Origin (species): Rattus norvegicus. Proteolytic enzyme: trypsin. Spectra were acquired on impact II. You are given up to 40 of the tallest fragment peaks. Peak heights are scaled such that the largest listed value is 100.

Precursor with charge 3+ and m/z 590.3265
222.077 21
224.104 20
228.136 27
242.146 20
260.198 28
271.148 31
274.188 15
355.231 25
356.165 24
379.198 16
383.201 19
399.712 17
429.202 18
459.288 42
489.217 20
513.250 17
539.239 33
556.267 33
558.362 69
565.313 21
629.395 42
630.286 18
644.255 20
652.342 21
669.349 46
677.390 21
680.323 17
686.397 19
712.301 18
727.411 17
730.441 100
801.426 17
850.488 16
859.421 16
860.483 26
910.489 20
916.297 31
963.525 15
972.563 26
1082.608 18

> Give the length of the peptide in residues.
Its length is 18 residues.

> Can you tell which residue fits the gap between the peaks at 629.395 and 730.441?
The gap comes to 101.046. The residue that fits is threonine (T), residue mass 101.048.

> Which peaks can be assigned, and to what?
- 730.441: y8
- 558.362: y6
- 669.349: b7
- 629.395: y7
- 459.288: y5
- 556.267: b6
- 539.239: b6-NH3
- 260.198: y2
- 972.563: y10
- 355.231: int(IQL)
- 242.146: int(IQ)
- 910.489: b9
- 1082.608: y11-H2O

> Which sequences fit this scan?
DGGLNVIQLETAVGAAIK
Probability: 0.99

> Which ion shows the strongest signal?
You are looking at y8 at m/z 730.441, which corresponds to the last 8 residues (TAVGAAIK), charge 1+.

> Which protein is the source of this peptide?
UTP--glucose-1-phosphate uridylyltransferase (Ugp2, A0A9K3Y8H8), residues 360 to 377.